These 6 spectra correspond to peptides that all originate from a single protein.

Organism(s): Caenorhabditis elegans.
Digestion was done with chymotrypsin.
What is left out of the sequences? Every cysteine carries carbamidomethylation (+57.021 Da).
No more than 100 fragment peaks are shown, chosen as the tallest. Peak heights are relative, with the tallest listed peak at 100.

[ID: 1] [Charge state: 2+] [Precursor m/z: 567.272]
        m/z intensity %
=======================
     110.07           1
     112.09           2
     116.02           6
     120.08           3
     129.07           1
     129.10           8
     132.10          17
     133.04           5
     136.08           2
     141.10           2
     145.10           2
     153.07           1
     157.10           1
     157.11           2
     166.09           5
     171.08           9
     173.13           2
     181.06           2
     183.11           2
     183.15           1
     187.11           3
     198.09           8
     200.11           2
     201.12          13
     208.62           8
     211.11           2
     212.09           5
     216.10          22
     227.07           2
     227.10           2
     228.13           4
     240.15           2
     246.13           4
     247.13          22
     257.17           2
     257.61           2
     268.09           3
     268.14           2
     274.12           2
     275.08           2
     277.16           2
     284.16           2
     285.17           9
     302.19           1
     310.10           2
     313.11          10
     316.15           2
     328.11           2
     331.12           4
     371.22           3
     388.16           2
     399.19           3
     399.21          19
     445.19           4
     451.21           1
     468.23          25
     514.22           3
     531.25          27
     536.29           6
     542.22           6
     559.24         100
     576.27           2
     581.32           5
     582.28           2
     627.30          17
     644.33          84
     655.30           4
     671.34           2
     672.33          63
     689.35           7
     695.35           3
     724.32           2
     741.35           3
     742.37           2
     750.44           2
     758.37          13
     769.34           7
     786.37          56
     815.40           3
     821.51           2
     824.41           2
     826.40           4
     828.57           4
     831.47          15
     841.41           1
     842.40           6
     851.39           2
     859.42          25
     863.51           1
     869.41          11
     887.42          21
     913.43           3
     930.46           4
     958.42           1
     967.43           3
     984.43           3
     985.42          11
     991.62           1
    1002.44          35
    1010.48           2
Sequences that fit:
1) RQNCINTDL (99%)
Matched peaks:
b4: 559.24
a5: 644.33
b5: 672.33
b6: 786.37
b8: 1002.44
a4: 531.25
a7: 859.42
y2: 247.13
NT internal: 216.10
b7: 887.42
b3: 399.21
y1: 132.10
a6: 758.37
b8-17: 985.42
b7-18: 869.41
NTD-18 internal: 313.11
b2: 285.17
NT-18 internal: 198.09
b6-17: 769.34
b4-17: 542.22
imm. C(cam): 133.04
NTD internal: 331.12
IN internal: 228.13
b5-17: 655.30
y4-17: 445.19
CI-28 internal: 246.13
a3: 371.22
b8-18: 984.43
b2-17: 268.14
NC internal: 275.08
NCI internal: 388.16
imm. R-17: 112.09
a2: 257.17
CI internal: 274.12

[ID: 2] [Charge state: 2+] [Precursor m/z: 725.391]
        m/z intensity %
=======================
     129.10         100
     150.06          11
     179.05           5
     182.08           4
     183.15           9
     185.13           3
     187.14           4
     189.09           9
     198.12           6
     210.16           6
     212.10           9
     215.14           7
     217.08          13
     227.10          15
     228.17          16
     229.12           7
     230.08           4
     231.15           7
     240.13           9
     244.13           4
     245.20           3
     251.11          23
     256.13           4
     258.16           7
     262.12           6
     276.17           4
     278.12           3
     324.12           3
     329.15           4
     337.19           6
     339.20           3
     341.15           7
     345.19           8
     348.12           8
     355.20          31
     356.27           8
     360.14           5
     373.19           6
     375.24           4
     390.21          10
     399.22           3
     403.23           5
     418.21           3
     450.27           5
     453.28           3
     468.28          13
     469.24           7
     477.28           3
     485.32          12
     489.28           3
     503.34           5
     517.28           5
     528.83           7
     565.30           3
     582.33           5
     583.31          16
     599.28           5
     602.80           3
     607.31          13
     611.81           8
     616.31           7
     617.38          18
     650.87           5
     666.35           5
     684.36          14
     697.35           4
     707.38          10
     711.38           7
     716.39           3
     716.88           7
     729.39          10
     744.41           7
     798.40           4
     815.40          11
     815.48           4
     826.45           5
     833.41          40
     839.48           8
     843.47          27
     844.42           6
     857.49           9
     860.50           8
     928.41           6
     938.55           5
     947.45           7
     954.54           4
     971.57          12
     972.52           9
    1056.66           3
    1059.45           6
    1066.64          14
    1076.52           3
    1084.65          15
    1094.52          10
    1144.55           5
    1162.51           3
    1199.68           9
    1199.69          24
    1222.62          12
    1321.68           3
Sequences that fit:
1) KVKFNPEKIDTM (99%)
Matched peaks:
y7: 833.41
PEK internal: 355.20
b7: 843.47
y2: 251.11
b5: 617.38
b2: 228.17
PEKID internal: 583.31
b9: 1084.65
b9-18: 1066.64
PEKIDT internal: 684.36
PEKI internal: 468.28
y5: 607.31
y10: 1222.62
b8: 971.57
b4-18: 485.32
y1: 150.06
y7-18: 815.40
y9: 1094.52
KFN internal: 390.21
b10: 1199.68
y3-18: 348.12
y10^2+: 611.81
b3: 356.27
NPEK internal: 469.24
y8: 947.45
precursor-17^2+: 716.88
NPE internal: 341.15
b2-18: 210.16
PEK-18 internal: 337.19
b4: 503.34
b7-17: 826.45
b11^2+: 650.87
a7: 815.48
VKF internal: 375.24
b8-17: 954.54
a9: 1056.66
y9-18: 1076.52
precursor-18^2+: 716.39
y11: 1321.68
b8-18^2+: 477.28
y10-18^2+: 602.80
VKFN internal: 489.28

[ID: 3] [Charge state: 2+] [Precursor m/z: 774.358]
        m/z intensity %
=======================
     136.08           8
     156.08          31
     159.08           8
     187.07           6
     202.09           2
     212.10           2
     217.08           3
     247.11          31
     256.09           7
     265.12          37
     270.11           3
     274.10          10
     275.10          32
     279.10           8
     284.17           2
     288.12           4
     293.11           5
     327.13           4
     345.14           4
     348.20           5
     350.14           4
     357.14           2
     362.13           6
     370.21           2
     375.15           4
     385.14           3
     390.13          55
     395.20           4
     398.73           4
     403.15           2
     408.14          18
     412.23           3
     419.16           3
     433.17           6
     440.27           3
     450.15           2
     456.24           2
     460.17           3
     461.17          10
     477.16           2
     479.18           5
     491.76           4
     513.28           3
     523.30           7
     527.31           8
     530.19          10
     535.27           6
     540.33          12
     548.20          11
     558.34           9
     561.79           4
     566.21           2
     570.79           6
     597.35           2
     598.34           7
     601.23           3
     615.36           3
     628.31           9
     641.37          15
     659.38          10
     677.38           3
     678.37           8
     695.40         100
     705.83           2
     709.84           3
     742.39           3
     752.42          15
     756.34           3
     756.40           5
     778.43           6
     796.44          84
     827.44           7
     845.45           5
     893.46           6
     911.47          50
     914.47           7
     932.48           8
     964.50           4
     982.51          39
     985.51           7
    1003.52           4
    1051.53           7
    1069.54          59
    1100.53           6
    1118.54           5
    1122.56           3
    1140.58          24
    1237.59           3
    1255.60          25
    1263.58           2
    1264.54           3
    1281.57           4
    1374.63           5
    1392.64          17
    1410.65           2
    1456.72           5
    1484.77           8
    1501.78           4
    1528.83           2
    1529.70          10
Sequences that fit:
1) EYDASADTPASRKH (99%)
Matched peaks:
y6: 695.40
y7: 796.44
y10: 1069.54
b3-18: 390.13
y8: 911.47
y9: 982.51
a2: 265.12
b2-18: 275.10
y1: 156.08
y12: 1255.60
y11: 1140.58
b3: 408.14
b13: 1392.64
PASRK internal: 540.33
b5-18: 548.20
b4-18: 461.17
DAS internal: 274.10
y12^2+: 628.31
YD internal: 279.10
y6-17: 678.37
imm. Y: 136.08
AS internal: 159.08
y4: 527.31
y10-18: 1051.53
y5: 598.34
DAS-18 internal: 256.09
y11^2+: 570.79
y8-18: 893.46
y10^2+: 535.27
y7-18: 778.43
DA internal: 187.07
b13-18: 1374.63
b4: 479.18
b2: 293.11
y9-18: 964.50
y7^2+: 398.73
ADT internal: 288.12
DASA internal: 345.14
y9^2+: 491.76
YDA internal: 350.14
SADT internal: 375.15
y11-18^2+: 561.79
DT internal: 217.08
y12-18: 1237.59
ADT-18 internal: 270.11
y3: 440.27
PASR internal: 412.23
y11-18: 1122.56
b12: 1264.54
y6-18: 677.38
y13^2+: 709.84
y2: 284.17
b5: 566.21
y8^2+: 456.24

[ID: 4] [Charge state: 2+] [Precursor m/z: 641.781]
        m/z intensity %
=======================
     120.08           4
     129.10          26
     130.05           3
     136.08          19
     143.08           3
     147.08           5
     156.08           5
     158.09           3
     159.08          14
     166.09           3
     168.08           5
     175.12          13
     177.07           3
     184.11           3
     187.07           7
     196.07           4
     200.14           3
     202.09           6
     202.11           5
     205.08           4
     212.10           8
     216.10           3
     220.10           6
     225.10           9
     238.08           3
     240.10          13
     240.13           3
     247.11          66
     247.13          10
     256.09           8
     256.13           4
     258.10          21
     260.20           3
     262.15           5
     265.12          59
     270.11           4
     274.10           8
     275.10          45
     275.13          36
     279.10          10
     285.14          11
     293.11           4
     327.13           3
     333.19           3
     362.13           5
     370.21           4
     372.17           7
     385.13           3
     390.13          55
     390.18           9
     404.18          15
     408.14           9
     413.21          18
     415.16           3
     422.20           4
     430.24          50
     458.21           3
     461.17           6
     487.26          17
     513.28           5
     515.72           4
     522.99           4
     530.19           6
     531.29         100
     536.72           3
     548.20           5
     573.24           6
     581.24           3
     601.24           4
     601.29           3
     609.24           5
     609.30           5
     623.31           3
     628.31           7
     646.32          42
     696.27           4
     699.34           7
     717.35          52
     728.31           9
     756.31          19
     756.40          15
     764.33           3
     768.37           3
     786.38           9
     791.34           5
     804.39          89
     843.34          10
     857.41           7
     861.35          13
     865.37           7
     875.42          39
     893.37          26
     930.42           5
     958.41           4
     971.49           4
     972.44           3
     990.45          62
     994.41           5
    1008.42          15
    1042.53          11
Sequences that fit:
1) EYDASADTPASR (99%)
Matched peaks:
y5: 531.29
y8: 804.39
y10: 990.45
a2: 265.12
b3-18: 390.13
y7: 717.35
y4: 430.24
b2-18: 275.10
y6: 646.32
y9: 875.42
imm. Y: 136.08
y4-17: 413.21
AS internal: 159.08
y1: 175.12
YD internal: 279.10
b3: 408.14
y8-18: 786.38
DAS internal: 274.10
DAS-18 internal: 256.09
DA internal: 187.07
y9-18: 857.41
y7-18: 699.34
y6-18: 628.31
b4-18: 461.17
y5-18: 513.28
y2: 262.15
b5-18: 548.20
PAS internal: 256.13
b2: 293.11
y3: 333.19
y1-17: 158.09
y10-18: 972.44

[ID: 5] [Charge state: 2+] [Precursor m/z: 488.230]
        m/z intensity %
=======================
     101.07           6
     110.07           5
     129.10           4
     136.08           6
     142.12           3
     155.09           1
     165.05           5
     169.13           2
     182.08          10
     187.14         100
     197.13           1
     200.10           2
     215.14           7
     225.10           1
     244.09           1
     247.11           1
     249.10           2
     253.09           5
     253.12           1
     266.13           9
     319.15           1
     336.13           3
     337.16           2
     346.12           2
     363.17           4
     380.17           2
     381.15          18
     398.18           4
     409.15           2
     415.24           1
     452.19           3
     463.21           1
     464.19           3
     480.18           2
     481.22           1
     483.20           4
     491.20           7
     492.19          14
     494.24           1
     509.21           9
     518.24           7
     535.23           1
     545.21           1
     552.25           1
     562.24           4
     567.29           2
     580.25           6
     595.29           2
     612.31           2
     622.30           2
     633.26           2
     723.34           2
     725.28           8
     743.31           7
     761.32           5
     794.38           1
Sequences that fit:
1) TIQDHQAY (99%)
Matched peaks:
a2: 187.14
QDH internal: 381.15
y1: 182.08
QDHQ internal: 509.21
HQ internal: 266.13
y6-18: 743.31
y4: 518.24
b2: 215.14
imm. Y: 136.08
imm. Q: 101.07
imm. H: 110.07
y6: 761.32
DH internal: 253.09
y3-18: 363.17
DHQA internal: 452.19
b6: 723.34
HQA internal: 337.16
y5: 633.26
b5: 595.29
a5: 567.29
QA internal: 200.10
y2: 253.12
DH-28 internal: 225.10
b2-18: 197.13
IQDH internal: 494.24
QD internal: 244.09
b7: 794.38

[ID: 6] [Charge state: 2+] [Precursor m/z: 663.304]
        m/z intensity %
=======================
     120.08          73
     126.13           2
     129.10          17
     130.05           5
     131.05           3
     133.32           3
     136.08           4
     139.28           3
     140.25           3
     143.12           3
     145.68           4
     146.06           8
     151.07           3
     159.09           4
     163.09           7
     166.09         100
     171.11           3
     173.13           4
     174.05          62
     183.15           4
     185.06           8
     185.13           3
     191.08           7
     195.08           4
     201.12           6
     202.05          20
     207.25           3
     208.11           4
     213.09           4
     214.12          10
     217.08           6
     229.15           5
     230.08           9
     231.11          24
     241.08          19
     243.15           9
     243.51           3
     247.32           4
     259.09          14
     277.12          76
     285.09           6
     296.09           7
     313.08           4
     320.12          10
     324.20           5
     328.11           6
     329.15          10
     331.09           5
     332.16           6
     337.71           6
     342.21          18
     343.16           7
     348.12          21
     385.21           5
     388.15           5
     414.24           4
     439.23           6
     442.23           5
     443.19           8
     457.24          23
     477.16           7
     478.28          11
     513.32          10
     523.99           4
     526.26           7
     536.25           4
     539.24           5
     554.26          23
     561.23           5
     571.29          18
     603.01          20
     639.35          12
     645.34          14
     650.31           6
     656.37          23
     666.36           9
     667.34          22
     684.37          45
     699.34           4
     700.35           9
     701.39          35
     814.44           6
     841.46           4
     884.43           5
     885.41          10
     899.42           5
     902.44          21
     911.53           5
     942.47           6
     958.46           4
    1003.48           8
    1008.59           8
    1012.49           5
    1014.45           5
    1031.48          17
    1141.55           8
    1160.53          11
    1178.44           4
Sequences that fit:
1) KNVDNIW(diox)EEF (90%)
Matched peaks:
y1: 166.09
y2-18: 277.12
imm. F: 120.08
b6: 684.37
b4: 457.24
b5-17: 554.26
a6: 656.37
b6-17: 667.34
W(diox)E internal: 348.12
b7: 902.44
EE-18 internal: 241.08
b3: 342.21
b5: 571.29
b8: 1031.48
EE internal: 259.09
b9: 1160.53
b7-17: 885.41
NVD internal: 329.15
W(diox)E-28 internal: 320.12
NV internal: 214.12
b2: 243.15
b6-18: 666.36
DN internal: 230.08
a8: 1003.48
NVDN internal: 443.19
W(diox)EE internal: 477.16
DNI internal: 343.16
IW(diox) internal: 332.16
b4-18: 439.23
b8-17: 1014.45
VDNI internal: 442.23
b3-18: 324.20
DNIW(diox) internal: 561.23
b7-18: 884.43
imm. W: 159.09

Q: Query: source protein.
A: Nop domain-containing protein (nol-58, O45012).

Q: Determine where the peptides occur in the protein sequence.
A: KNVDNIWEEF (23-32), KVKFNPEKIDTM (148-159), TIQDHQAY (195-202), RQNCINTDL (212-220), EYDASADTPASR (424-435), EYDASADTPASRKH (424-437).

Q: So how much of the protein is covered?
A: They cover 53 of 487 residues (11%).